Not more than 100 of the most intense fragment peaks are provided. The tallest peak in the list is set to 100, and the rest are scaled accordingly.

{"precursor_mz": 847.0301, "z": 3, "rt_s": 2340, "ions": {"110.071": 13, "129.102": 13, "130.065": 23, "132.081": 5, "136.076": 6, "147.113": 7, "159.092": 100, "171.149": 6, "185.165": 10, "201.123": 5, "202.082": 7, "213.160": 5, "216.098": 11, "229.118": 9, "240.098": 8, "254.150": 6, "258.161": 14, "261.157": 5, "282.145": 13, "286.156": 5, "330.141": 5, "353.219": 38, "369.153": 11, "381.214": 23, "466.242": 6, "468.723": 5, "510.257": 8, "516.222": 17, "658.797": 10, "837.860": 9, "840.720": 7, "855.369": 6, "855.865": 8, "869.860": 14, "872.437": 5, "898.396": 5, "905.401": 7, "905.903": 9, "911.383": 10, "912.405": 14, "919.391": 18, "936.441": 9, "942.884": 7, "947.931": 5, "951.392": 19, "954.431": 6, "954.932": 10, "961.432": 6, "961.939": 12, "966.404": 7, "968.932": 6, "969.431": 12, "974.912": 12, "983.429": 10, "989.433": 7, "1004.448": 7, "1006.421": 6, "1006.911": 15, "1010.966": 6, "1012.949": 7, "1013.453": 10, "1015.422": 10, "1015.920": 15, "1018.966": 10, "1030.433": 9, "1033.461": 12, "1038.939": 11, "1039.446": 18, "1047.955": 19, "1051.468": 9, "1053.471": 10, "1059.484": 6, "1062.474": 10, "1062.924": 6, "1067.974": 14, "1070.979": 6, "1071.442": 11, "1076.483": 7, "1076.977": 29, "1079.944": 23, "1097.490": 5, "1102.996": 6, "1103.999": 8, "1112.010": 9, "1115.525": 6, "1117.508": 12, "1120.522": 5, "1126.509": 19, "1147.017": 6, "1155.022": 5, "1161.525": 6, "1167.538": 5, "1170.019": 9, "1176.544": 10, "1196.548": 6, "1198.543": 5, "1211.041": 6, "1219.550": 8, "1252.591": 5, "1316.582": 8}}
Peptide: [Gln->pyro-Glu]-QGLVEQYC[Carbamidomethyl]FDHQDGRWEM[Oxidation]NK, probability 0.99
Calculated mass: 2538.0692 Da
Precursor mass error: -0.3 ppm
Matched intensity: 43%
Backbone bonds with an ion: 10 of 19
Residues whose order the peaks leave open: Q1-L3, C8-D10, H11-Q12, G14-M18
Explained peaks: 110.071 [H immonium]; 129.102 [y_1-H2O]; 136.076 [Y immonium]; 147.113 [y_1]; 159.092 [W immonium]; 254.150 [a_3]; 261.157 [y_2]; 282.145 [b_3]; 353.219 [a_4]; 381.214 [b_4]; 468.723 [y_7++]; 510.257 [b_5]; 658.797 [y_10++]; 837.860 [y_13-CH4SO++]; 869.860 [y_13++]; 872.437 [y_7-CH4SO]; 919.391 [y_14-CH4SO++]; 936.441 [y_7]; 942.884 [y_14-NH3++]; 951.392 [y_14++]; 983.429 [y_15-CH4SO++]; 1006.421 [y_15-H2O++]; 1006.911 [y_15-NH3++]; 1015.422 [y_15++]; 1015.920 [y_15++ iso1]; 1033.461 [y_8-H2O]; 1051.468 [y_8]; 1079.944 [y_16++]; 1115.525 [y_9-CH4SO]; 1161.525 [y_9-H2O]; 1252.591 [y_10-CH4SO]; 1316.582 [y_10]

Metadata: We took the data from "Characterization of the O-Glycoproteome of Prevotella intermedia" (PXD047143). Species: Prevotella intermedia ATCC 25611 = DSM 20706. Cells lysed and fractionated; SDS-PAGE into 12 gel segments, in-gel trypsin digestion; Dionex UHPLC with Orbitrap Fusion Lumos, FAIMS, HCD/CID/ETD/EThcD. Experimental condition: strain: ATCC 25611. Enzyme: trypsin. Data acquired on Orbitrap Fusion Lumos.